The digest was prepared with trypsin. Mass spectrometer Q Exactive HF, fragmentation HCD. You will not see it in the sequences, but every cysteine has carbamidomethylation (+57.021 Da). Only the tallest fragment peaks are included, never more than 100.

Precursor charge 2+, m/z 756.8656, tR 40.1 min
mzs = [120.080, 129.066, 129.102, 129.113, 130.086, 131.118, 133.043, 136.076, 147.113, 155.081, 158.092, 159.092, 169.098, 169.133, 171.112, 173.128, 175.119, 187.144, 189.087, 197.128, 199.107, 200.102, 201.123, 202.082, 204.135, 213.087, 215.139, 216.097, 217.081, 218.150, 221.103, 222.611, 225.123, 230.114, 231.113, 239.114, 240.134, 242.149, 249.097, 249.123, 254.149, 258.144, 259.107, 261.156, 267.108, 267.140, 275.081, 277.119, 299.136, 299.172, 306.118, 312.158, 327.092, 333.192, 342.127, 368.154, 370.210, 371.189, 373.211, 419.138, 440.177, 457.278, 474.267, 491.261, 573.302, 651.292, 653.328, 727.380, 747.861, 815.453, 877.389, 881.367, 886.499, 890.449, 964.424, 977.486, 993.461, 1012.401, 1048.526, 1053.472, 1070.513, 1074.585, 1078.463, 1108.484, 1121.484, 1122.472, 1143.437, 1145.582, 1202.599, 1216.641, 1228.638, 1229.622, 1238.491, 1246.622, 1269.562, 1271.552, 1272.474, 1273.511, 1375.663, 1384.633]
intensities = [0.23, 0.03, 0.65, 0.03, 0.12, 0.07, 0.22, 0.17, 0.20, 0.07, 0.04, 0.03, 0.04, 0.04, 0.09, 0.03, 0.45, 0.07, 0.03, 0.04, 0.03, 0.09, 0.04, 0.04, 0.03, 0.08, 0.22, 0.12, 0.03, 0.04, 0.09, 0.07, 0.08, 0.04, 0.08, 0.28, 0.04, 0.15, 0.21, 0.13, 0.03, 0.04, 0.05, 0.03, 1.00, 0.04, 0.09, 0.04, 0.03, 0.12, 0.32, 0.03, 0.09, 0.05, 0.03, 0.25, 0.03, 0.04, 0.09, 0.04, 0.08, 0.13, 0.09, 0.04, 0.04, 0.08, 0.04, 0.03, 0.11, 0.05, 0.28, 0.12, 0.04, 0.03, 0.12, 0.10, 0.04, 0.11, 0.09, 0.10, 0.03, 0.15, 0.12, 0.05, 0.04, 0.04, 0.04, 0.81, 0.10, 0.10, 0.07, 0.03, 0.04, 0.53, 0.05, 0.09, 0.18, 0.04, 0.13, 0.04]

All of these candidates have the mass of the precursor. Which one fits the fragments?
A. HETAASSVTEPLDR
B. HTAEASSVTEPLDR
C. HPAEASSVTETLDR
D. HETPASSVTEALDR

D (HETPASSVTEALDR). The counts of b and y ions that match are 7 for A, 3 for B, 2 for C and 10 for D.

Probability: 99%
Peak annotations: 129.113 imm. R | 158.092 y1-NH3 | 175.119 y1 | 239.114 a2 | 249.097 b2-H2O | 267.108 b2 | 368.154 b3 | 474.267 y4 | 747.861 p-H2O 2+ | 890.449 y8 | 977.486 y9 | 1048.526 y10 | 1145.582 y11 | 1246.622 y12 | 1375.663 y13
Probable second peptide in the scan: LQEMMGTMCQER [z=2] - 242.149 b2 | 371.189 b3 | 1012.401 y8 | 1143.437 y9 | 1272.474 y10